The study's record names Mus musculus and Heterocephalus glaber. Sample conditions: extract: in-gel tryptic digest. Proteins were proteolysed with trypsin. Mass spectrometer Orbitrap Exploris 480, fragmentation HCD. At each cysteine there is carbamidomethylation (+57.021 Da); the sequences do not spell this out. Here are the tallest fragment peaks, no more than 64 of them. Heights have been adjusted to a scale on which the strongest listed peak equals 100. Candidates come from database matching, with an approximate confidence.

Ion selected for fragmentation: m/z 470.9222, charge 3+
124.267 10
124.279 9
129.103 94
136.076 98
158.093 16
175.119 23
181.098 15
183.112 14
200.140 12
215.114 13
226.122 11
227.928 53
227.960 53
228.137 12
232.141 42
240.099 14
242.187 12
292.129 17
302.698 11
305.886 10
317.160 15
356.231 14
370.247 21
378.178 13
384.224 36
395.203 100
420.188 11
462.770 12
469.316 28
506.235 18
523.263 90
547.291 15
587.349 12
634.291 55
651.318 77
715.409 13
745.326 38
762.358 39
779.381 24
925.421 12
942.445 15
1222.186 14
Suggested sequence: IKQVYQQQYGR (confidence 98%)
Modified residues: none
Formula: C63H99N19O18
Precursor error: +2.3 ppm
Cleavages seen: 9 of 10
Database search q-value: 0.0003
Neutral mass: 1409.745 Da
Peaks accounted for:
immonium Y	136.076
y(1)-17	158.093
y(1)	175.119
y(2)-17	215.114
y(2)	232.141
b(2)	242.187
internal YQ	292.129
internal KQV	356.231
b(3)	370.247
y(3)-17	378.178
y(3)	395.203
internal YQQ	420.188
b(4)	469.316
y(4)-17	506.235
y(4)	523.263
y(5)-17	634.291
y(5)	651.318
y(6)-17	762.358
y(6)	779.381
y(7)-17	925.421
y(7)	942.445